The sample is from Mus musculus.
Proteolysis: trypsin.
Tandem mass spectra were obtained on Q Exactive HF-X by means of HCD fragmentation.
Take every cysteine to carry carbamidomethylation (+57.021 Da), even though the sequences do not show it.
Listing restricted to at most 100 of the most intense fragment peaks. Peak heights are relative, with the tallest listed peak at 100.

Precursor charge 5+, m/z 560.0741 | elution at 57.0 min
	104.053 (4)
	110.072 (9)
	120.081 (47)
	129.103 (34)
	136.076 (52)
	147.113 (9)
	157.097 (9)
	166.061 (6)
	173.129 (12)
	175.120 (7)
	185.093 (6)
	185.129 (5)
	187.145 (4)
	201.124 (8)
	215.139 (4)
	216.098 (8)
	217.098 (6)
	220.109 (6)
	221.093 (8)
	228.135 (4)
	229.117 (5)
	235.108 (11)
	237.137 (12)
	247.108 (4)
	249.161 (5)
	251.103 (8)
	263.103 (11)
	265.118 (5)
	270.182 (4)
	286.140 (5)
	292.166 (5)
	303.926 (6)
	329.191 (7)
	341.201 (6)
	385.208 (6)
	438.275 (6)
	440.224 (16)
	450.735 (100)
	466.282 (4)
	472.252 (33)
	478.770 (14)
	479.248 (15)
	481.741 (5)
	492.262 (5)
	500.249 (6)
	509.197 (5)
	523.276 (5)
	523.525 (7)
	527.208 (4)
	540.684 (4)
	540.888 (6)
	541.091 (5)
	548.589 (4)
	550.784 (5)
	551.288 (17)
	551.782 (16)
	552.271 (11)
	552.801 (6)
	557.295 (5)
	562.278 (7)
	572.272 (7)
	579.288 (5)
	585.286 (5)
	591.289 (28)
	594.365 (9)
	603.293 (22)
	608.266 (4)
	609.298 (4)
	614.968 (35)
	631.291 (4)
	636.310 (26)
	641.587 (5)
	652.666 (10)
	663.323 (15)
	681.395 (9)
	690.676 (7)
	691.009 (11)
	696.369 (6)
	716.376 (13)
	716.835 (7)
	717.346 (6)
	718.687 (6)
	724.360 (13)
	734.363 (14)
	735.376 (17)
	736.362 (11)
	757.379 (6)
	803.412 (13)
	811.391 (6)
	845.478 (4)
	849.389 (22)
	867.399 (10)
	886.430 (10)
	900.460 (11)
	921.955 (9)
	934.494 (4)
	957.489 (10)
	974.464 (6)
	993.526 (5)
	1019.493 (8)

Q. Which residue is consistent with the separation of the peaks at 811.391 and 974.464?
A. Difference 163.073, in line with tyrosine (Y) (residue mass 163.063).

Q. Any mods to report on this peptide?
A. None to report.

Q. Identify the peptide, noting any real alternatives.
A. FDYTVTNLAGGPKPHSHYDTEYRK - high, 99%

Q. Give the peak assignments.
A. Imm-Y at 136.076; Imm-F at 120.081; y16+++ at 614.968; y1-H2O at 129.103; y15+++ at 591.289; y19+++ at 724.360; a2 at 235.108; b2 at 263.103; y18+++ 13C at 691.009; y17+++ at 652.666; y15++ at 886.430; y1 at 147.113; y16++ at 921.955; Imm-H at 110.072; y18+++ at 690.676; y11++ at 716.835; y6 at 811.391; y5 at 696.369; y20+++ at 757.379; y7 at 974.464; b4-H2O at 509.197; y3 at 466.282; b5-H2O at 608.266; b4 at 527.208
Likely interfering peptide: YGPSLMPGGNK/2 at m/z 560.78, with b2 at 221.093; y5 at 472.252; y6 at 603.293; y7 at 716.376; y8 at 803.412; y9 at 900.460; y10 at 957.489